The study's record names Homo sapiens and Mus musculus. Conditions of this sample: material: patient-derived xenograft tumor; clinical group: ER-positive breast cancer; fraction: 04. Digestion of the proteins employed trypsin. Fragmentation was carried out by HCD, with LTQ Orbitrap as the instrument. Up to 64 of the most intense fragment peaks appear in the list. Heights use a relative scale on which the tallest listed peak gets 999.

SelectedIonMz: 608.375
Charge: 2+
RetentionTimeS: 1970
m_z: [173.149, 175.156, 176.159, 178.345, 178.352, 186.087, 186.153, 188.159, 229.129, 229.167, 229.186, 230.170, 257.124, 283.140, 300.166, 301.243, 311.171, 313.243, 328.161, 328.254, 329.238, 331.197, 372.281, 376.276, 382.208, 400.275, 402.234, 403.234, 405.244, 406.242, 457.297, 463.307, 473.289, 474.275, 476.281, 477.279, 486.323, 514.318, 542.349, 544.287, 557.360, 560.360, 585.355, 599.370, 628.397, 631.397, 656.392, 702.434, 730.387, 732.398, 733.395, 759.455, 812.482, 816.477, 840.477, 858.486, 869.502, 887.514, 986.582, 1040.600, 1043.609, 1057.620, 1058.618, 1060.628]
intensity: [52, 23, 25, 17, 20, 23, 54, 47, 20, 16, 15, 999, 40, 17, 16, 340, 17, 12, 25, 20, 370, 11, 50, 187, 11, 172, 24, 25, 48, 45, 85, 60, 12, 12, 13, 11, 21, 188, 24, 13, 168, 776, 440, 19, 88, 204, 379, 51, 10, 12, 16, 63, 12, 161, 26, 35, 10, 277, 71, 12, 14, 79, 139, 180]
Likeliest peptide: [TMT6plex]-VAGGAAPSK[TMT6plex]
Assignment confidence: probable
Alternatives: none
Molecular formula: C48[13C]8H96N12[15N]2O15 | Explained intensity: 82% | Measured neutral mass: 1214.735 Da | Order not fixed by the main ion series: none
What each peak is:
- 186.09: int(AGG)
- 230.17: cleaved tag
- 257.12: int(AGGA)
- 301.24: a1+
- 329.24: b1+
- 372.28: a2+
- 376.28: y1+
- 400.28: b2+
- 457.30: b3+
- 463.31: y2+
- 486.32: a4+
- 514.32: b4+
- 542.35: y3-H2O+
- 557.36: a5+
- 560.36: y3+
- 585.36: b5+
- 599.37: prec-H2O++
- 628.40: a6+
- 631.40: y4+
- 656.39: b6+
- 702.43: y5+
- 759.46: y6+
- 812.48: a8+
- 816.48: y7+
- 840.48: b8+
- 869.50: y8-H2O+
- 887.51: y8+